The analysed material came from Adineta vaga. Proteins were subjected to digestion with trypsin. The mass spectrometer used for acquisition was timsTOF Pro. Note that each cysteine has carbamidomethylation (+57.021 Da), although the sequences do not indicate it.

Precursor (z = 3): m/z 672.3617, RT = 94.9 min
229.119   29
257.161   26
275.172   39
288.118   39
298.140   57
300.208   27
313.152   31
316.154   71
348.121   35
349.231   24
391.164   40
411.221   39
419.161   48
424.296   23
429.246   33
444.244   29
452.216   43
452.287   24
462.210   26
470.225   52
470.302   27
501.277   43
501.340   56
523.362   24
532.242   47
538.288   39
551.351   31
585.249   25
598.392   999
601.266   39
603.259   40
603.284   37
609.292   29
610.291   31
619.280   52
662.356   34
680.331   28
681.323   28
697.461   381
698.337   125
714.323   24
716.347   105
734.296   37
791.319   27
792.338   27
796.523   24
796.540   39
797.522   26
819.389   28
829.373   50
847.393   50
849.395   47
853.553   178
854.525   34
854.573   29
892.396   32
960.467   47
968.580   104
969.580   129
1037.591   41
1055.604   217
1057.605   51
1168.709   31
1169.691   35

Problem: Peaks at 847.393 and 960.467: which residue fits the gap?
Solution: With a residue mass of 113.084, leucine or isoleucine (L/I) matches the gap of 113.074.

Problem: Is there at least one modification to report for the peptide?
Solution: None to report.

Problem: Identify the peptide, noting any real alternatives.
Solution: DLSIASEMISDGVVPLIQK (firm, 99%)

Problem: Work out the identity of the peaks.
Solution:
229.119: b2
257.161: y2-H2O
275.172: y2
288.118: int(ASE)
298.140: b3-H2O
316.154: b3
348.121: int(SEM)
349.231: y6++
411.221: b4-H2O
419.161: int(ASEM)
452.287: int(PLIQ)
501.340: y4
598.392: y5
697.461: y6
698.337: b7-H2O
716.347: b7
796.523: y7
819.389: a8
829.373: b8-H2O
847.393: b8
853.553: y8
960.467: b9
968.580: y9
1037.591: y10-H2O
1055.604: y10
1168.709: y11

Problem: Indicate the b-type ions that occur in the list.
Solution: b2, b3, b7, b8 and b9.

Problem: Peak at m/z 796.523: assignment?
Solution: Peak m/z 796.523 -> y7: the last 7 residues (VVPLIQK), charge 1+.

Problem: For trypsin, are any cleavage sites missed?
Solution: Missed cleavages: none.

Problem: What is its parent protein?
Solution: Acetyl-CoA hydrolase (BJG266_LOCUS9104, A0A814E2B7, Adineta steineri), residues 224 to 242 (other genes whose proteins hold it: 1).